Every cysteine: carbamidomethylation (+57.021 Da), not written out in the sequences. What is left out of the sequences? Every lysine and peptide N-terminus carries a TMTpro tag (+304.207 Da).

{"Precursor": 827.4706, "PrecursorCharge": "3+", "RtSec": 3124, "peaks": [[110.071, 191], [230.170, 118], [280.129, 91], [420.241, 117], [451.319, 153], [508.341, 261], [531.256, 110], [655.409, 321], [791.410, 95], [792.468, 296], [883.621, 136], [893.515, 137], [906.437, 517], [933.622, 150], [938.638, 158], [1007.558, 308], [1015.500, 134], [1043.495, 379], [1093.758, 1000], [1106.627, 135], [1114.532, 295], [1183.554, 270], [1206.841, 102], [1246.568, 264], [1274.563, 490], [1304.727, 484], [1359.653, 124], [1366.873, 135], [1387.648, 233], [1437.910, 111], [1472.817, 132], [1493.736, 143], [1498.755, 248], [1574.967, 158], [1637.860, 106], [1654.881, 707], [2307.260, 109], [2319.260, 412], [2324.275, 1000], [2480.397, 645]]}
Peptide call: DLEEDHACIPIKK
Certainty: very strong
Modified residues: only the fixed ones; Chemical formula: C91[13C]21H185N21[15N]6O32S; Precursor error: -1.1 ppm; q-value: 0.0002; Measured neutral mass: 2479.390 Da
Fragment matches: imm. H 110.071, b1 420.241, y1 451.319, b4 791.410, y2 883.621, b5 906.437, a6 1015.500, b6 1043.495, y4 1093.758, b7 1114.532, y5 1206.841, a8 1246.568, b8 1274.563, a9 1359.653, y6 1366.873, b9 1387.648, y7 1437.910, y8 1574.967, p 2480.397

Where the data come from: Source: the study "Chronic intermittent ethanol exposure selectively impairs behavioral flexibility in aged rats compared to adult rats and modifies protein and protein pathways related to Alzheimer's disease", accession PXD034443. Species: Rattus norvegicus. Digested with trypsin. Spectra from Q Exactive HF.